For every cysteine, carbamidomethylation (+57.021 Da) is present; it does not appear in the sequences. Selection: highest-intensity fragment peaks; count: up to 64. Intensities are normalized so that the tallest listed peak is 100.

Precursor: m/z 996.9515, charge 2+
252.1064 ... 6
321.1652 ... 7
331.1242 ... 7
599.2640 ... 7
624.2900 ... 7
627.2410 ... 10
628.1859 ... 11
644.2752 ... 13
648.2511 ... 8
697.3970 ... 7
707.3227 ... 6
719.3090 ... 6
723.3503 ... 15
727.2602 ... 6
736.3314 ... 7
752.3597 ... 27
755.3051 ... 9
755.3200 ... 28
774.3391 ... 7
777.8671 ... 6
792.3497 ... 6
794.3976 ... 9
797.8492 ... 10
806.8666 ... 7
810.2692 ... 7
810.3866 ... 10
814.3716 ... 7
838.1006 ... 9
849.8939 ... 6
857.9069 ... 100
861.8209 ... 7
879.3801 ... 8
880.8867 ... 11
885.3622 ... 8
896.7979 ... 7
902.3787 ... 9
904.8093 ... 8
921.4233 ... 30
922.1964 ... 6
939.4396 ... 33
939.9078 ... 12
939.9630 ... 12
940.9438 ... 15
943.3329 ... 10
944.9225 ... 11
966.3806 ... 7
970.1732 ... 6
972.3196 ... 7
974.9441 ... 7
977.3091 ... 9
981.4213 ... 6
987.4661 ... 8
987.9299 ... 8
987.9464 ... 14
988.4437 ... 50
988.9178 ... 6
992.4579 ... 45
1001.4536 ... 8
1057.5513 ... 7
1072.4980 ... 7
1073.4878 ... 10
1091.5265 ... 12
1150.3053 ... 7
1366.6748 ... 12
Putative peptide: DYPNHQFVAGGATQNSMR
Chance of being right: 0.99
Modified residues: none; Calculated monoisotopic mass: 1991.8908 Da; Error: -1.2 ppm; Share of listed intensity explained: 50%; Bonds covered: 9 of 17; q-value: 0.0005; Precursor neutral mass: 1991.888 Da
Fragment ions: 736.3314 (y(6)), 921.4233 (y(9)), 992.4579 (y(10)), 1091.5265 (y(11)), 1366.6748 (y(13)), 752.3597 (y(14)^2), 857.9069 (y(16)^2), 939.4396 (y(17)^2), 627.2410 (b(5)), 755.3051 (b(6)), 902.3787 (b(7)), 1001.4536 (b(8)), 1072.4980 (b(9)), 719.3090 (y(6)-17), 885.3622 (b(7)-17), 792.3497 (b(15)-17^2), 987.9464 (prec-18^2), 988.4437 (prec-17^2), 624.2900 (internal-PNHQF)

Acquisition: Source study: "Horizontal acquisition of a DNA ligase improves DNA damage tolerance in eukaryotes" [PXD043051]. In terms of species, the sample is from Adineta vaga. Conditions of this sample: material: whole animal soluble protein extract. Proteolysis: trypsin. Data were collected on timsTOF Pro.